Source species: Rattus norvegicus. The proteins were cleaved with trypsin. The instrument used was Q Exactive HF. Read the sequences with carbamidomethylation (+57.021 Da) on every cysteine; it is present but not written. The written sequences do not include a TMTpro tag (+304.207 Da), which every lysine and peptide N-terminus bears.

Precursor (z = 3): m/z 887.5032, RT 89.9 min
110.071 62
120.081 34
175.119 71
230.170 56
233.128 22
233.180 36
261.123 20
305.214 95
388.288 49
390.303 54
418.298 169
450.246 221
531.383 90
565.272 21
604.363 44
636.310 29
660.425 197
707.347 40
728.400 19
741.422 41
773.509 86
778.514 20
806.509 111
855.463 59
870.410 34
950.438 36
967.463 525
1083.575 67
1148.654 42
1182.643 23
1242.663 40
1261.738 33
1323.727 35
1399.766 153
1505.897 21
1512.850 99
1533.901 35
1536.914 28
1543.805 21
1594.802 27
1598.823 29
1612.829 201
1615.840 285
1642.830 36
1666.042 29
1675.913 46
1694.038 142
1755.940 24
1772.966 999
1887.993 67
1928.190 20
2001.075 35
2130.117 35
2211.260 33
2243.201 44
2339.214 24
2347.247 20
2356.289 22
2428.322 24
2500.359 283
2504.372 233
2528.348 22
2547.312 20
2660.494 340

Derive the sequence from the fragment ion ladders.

Precursor: m/z 887.5032; charge: 3+; neutral mass: 2659.488 Da.

y ions, from the C-terminus, starting at water plus a proton (19.018):
y1 175.119: +156.101 = R
y3 450.246: +275.127 = tentatively F + Q, order unknown
y4 565.272: +115.026 = D
y5 636.310: +71.038 = A
y6 707.347: +71.037 = A
y7 870.410: +163.063 = Y
y8 967.463: +97.053 = P
y9 1399.766: +432.303 = K(+304.21)
y10 1512.850: +113.084 = L/I
y11 1675.913: +163.063 = Y
y12 1772.966: +97.053 = P
y13 1887.993: +115.027 = D
y14 2001.075: +113.082 = L/I
y15 2130.117: +129.042 = E
y16 2243.201: +113.084 = L/I
From the final y ion to the full peptide (MH+): 417.29 = L/I with the terminal +304.21

b ions in order from the N-terminus, measured from a proton (1.007):
b1 418.298: +417.291 = L/I with the terminal +304.21
b2 531.383: +113.085 = L/I
b3 660.425: +129.042 = E
b4 773.509: +113.084 = L/I
b? 1148.654: +375.145 = a stretch of undetermined residues
b? 1261.738: +113.084 = L/I
b? 1694.038: +432.300 = K(+304.21)
b? 2211.260: +517.222 = a stretch of undetermined residues
MH+ - H2O - last b ion: 431.22 = a stretch of undetermined residues

The steps fix LLELDPYLKPYAAD<275.127>R, where a mass stands for residues that they leave open. Any L could be I.

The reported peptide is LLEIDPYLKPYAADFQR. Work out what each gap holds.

275.127: FQ, 275.127 by calculation
The whole peptide comes to 2659.487 Da, against 2659.488 measured.

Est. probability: 99%
Fragment assignments: y12 1772.966; y8 967.463; precursor 2660.494; y3 450.246; b3 660.425; b1 418.298; y9 1399.766; b9 1694.038; int(PYLK) 806.509; y10 1512.850; cleaved tag 305.214; b2 531.383; b4 773.509; y1 175.119; y13 1887.993; a1 390.303; y11 1675.913; y16 2243.201; b7 1148.654; y6 707.347; y8-NH3 950.438; y15 2130.117; y14 2001.075; F immonium 120.081; y7 870.410; b8 1261.738; b14 2211.260; y5 636.310; a9 1666.042; y12-NH3 1755.940; int(PY-CO) 233.128; y4 565.272; int(PY) 261.123